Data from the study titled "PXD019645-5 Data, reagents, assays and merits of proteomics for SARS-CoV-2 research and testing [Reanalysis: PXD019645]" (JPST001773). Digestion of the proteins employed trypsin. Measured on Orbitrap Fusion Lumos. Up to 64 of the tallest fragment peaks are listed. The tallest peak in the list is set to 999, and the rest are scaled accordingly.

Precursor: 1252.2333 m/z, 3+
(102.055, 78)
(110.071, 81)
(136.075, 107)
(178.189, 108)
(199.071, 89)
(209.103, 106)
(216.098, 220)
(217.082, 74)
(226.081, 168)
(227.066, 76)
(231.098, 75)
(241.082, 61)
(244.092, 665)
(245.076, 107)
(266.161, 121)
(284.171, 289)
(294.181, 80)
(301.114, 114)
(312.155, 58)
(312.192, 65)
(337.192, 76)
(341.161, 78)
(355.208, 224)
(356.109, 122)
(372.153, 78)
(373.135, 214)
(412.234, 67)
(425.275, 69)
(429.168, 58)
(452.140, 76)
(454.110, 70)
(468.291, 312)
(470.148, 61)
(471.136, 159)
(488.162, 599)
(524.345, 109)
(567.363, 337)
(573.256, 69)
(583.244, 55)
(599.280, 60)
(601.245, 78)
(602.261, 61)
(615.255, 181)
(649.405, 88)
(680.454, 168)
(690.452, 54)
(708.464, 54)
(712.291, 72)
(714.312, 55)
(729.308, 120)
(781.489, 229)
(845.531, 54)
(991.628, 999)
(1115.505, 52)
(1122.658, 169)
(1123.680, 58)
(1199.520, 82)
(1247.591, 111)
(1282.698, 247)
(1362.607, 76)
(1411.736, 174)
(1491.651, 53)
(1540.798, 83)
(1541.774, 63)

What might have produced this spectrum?
- NEEDIGAGDQGLMFGYATDETEEC[Carbamidomethyl]MPLTIVLAHK, 0.99

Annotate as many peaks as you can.
mz,ion
284.171,y2 +HK
355.208,y3 +A
468.291,y4 +L
567.363,y5 +V
680.454,y6 +I
781.489,y7 +T
991.628,y9 +PL
1122.658,y10 +M
1282.698,y11 +C[Carbamidomethyl]
1411.736,y12 +E
1540.798,y13 +E
244.092,b2 +NE
373.135,b3 +E
488.162,b4 +D
601.245,b5 +I
729.308,b7 +GA
1199.520,b12
266.161,y2-18
226.081,b2-18
227.066,b2-17
356.109,b3-17
470.148,b4-18
471.136,b4-17
583.244,b5-18
216.098,a2
199.071,TD-18 internal
209.103,AH internal
217.082,TD internal
231.098,ET internal
245.076,ED internal
294.181,PLT-18 internal
301.114,GDQ internal
312.192,PLT internal
372.153,AGDQ internal
425.275,PLTI internal
524.345,PLTIV internal
102.055,E immonium
110.071,H immonium
136.075,Y immonium

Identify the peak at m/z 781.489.
At m/z 781.489: y7, corresponding to the last 7 residues (TIVLAHK), charge 1+.

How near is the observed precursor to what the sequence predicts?
The theoretical m/z is 1252.2356, which gives an error of -1.8 ppm.